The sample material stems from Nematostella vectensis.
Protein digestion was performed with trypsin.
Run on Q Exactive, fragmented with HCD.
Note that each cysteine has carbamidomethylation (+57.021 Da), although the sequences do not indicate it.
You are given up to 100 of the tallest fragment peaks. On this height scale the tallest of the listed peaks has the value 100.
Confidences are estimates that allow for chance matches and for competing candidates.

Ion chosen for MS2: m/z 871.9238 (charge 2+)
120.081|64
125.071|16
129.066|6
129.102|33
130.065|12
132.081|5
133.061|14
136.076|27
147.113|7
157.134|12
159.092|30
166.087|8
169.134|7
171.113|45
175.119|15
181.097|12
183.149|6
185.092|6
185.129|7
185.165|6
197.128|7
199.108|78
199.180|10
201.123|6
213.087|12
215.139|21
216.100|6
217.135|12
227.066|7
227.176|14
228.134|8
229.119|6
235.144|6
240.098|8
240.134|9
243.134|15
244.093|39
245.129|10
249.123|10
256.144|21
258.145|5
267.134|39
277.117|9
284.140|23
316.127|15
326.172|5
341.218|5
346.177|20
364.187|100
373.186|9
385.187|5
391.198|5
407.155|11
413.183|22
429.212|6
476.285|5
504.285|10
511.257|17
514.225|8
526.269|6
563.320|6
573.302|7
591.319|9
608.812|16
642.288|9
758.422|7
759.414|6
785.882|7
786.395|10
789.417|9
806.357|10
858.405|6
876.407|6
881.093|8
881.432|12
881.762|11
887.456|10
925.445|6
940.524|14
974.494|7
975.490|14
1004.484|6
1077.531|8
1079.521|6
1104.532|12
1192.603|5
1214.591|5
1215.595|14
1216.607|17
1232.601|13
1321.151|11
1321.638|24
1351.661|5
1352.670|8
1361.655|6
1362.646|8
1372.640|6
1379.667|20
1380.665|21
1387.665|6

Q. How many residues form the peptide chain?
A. Length: 14 residues.

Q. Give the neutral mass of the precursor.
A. Taking the proton mass 1.00728 off the m/z and then multiplying by 2 gives 1741.833 Da.

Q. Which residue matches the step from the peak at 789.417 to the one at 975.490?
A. Between the peaks lies a gap of 186.073, matching tryptophan (W), for which the residue mass is 186.079.

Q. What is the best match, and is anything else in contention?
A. KFDISPTWEQFPTF (0.99)

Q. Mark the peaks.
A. y1 at 166.087, y2 at 267.134, y3 at 364.187, y4 at 511.257, y11 at 1352.670, b3 at 391.198, b4 at 504.285, b5 at 591.319, b7 at 789.417, b8 at 975.490, b9 at 1104.532, b10 at 1232.601, b11 at 1379.667, y2-H2O at 249.123, y3-H2O at 346.177, b3-H2O at 373.186, b5-H2O at 573.302, b10-H2O at 1214.591, b11-H2O at 1361.655, b11-NH3 at 1362.646, a4 at 476.285, a5 at 563.320, int PTW at 385.187, int PTWEQ at 642.288, immonium F at 120.081, immonium W at 159.092, b11 iso1 at 1380.665

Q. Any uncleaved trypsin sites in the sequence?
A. Missed cleavages: 1; C-terminal to K1.